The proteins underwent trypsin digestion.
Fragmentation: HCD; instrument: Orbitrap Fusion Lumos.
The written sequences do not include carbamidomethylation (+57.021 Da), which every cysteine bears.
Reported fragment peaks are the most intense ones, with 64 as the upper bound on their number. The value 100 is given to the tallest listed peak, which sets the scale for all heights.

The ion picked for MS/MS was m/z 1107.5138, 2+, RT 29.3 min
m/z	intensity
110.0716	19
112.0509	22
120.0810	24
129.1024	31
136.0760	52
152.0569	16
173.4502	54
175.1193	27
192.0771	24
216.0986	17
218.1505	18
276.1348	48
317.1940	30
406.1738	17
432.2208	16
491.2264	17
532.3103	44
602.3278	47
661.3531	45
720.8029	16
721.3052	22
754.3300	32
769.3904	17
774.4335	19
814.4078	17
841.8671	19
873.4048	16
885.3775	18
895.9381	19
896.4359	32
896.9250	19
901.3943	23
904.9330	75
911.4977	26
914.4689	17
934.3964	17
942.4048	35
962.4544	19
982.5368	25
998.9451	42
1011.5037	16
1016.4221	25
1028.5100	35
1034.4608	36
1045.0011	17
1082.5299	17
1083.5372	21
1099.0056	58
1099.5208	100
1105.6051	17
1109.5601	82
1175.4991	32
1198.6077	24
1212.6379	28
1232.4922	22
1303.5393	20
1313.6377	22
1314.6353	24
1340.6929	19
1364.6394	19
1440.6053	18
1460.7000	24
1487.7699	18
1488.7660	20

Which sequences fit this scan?
AGYNPNHFDSEAHIESNLAK - 99%

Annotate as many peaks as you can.
  218.1505 y2+ +AK
  532.3103 y5+ +SNL
  661.3531 y6+ +E
  774.4335 y7+ +I
  911.4977 y8+ +H
  982.5368 y9+ +A
  1198.6077 y11+ +SE
  1313.6377 y12+ +D
  1460.7000 y13+ +F
  904.9330 y16++ +PNH
  406.1738 b4+
  754.3300 b7+ +PNH
  901.3943 b8+ +F
  1016.4221 b9+ +D
  1232.4922 b11+ +SE
  1303.5393 b12+ +A
  1440.6053 b13+ +H
  720.8029 b13++
  841.8671 b15++ +IE
  885.3775 b16++ +S
  942.4048 b17++ +N
  998.9451 b18++ +L
  1034.4608 b19++ +A
  129.1024 y1-H2O+
  895.9381 y16-H2O++
  873.4048 a8+
  1099.0056 parent-NH3++
  110.0716 imm H
  120.0810 imm F
  136.0760 imm Y
  721.3052 b13++ M+1
  896.4359 y16-H2O++ M+1
  1314.6353 y12+ M+1

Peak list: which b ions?
b4, b7, b8, b9, b11, b12, b13, b15, b16, b17, b18 and b19.

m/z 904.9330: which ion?
The m/z 904.9330 peak is y16++, meaning the last 16 residues (PNHFDSEAHIESNLAK), charge 2+.

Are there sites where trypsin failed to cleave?
Count: 0.

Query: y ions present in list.
y2, y5, y6, y7, y8, y9, y11, y12, y13 and y16.